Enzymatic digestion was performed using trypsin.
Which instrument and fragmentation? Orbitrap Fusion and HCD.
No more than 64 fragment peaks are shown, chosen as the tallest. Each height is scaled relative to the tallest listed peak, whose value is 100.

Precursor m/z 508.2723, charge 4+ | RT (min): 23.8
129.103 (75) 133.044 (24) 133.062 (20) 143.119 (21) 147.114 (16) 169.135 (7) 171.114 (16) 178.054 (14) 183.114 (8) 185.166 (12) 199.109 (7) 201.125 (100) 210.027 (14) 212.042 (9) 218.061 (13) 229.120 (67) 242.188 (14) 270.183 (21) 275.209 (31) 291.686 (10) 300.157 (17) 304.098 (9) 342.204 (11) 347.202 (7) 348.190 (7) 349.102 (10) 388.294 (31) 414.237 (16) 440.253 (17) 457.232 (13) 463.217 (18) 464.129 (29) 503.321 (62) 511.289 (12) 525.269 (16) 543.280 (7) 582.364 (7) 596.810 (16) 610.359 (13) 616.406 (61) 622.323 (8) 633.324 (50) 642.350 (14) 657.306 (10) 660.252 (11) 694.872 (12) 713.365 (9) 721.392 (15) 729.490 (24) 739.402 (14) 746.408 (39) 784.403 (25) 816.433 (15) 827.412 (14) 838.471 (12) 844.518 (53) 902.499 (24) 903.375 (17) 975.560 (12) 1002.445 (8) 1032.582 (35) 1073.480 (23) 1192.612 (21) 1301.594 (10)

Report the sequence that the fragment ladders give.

A precursor at m/z 508.2723 with charge 4+ means a neutral mass of 2029.060 Da.

Here is the y series, read from the C-terminus and starting from water plus a proton (19.018):
y1 147.114: +128.096 = K
y2 275.209: +128.095 = K
y3 388.294: +113.085 = L/I
y4 503.321: +115.027 = D
y5 616.406: +113.085 = L/I
y6 729.490: +113.084 = L/I
y7 844.518: +115.028 = D
y8 975.560: +131.042 = M
y9 1032.582: +57.022 = G
y10 1192.612: +160.030 = C(+57.02)
Final y -> MH+: 837.46 = unidentified residues

We read the b series from the N-terminus, starting from a proton (1.007):
b2 229.120: +228.113 = possibly D + L/I, or E + V, or M + P (order not shown)
b3 300.157: +71.037 = A
b ion 642.350: +342.193 = possibly R + W (order not shown)
b ion 739.402: +97.052 = P
b ion 838.471: +99.069 = V
b ion 1301.594: +463.123 = unidentified residues

Combined: [228.113]A[342.193]PVC[Carbamidomethyl]GMDLLDLKK. These steps give only the mass of each gap. Each L may be isoleucine.

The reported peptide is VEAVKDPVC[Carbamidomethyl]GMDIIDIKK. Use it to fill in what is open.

VE weighs 228.111, for the gap of 228.113.
VKD weighs 342.190, for the gap of 342.193.
Calculated mass 2029.059 Da; observed 2029.060 Da.

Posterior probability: 0.99
Interpreted peaks: 147.11 [y1], 275.21 [y2], 388.29 [y3], 503.32 [y4], 616.41 [y5], 729.49 [y6], 844.52 [y7], 975.56 [y8], 1032.58 [y9], 1192.61 [y10], 596.81 [y10²⁺], 694.87 [y12²⁺], 816.43 [y14²⁺], 229.12 [b2], 300.16 [b3], 642.35 [b6], 739.40 [b7], 838.47 [b8], 1301.59 [b12], 129.10 [y1-H2O], 721.39 [b7-H2O], 201.13 [a2], 143.12 [int. AV-CO], 171.11 [int. AV], 218.06 [int. C[Carbamidomethyl]G], 242.19 [int. IK], 304.10 [int. GMD], 342.20 [int. DII], 349.10 [int. C[Carbamidomethyl]GM], 414.24 [int. AVKD], 440.25 [int. VKDP], 457.23 [int. DIID], 464.13 [int. C[Carbamidomethyl]GMD], 660.25 [int. PVC[Carbamidomethyl]GMD], 133.04 [imm(C(cam))]